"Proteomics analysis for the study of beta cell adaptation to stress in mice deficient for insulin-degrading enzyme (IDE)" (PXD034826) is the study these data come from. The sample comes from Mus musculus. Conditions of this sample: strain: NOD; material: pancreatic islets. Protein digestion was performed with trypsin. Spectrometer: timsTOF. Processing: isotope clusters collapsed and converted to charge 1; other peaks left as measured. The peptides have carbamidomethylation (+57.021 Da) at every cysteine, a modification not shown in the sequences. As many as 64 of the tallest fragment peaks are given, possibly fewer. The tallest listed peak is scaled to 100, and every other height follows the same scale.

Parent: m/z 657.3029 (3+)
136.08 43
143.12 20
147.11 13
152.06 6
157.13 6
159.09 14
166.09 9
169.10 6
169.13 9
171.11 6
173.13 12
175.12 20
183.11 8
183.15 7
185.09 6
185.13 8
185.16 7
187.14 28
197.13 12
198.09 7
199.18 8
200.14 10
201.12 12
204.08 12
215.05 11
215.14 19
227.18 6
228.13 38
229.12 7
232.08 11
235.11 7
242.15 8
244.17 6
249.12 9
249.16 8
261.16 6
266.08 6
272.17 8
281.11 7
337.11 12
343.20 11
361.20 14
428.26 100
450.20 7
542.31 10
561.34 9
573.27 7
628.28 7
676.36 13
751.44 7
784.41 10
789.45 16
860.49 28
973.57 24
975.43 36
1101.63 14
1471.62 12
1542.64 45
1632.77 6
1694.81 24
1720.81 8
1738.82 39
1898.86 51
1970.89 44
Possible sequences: no confident match